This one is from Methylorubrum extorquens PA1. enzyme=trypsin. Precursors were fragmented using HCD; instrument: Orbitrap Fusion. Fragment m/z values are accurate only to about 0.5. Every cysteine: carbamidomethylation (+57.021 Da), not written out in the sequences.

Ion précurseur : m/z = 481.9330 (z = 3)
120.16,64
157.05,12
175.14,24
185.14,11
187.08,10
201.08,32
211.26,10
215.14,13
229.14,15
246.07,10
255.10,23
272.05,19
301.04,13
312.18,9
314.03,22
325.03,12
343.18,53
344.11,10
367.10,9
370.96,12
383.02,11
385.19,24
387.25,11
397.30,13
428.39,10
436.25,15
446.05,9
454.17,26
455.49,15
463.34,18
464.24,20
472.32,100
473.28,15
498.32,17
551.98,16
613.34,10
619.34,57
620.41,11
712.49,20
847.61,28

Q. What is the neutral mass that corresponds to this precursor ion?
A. Neutral mass: 1442.777 Da; formula: (m/z − 1.00728) × 3.

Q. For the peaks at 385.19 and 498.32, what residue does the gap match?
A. With a residue mass of 113.08, leucine or isoleucine (L/I) matches the gap of 113.13.

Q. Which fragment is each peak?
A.
175.14: y1
272.05: y2
343.18: y3
472.32: y4
619.34: y5
185.14: b2
385.19: b4
498.32: b5
712.49: b7
120.16: imm(F)
473.28: y4 M+1
620.41: y5 M+1

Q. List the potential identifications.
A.
- LAAELVDLFEAPR (confidence 99%)

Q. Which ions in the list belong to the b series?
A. b2, b4, b5 and b7.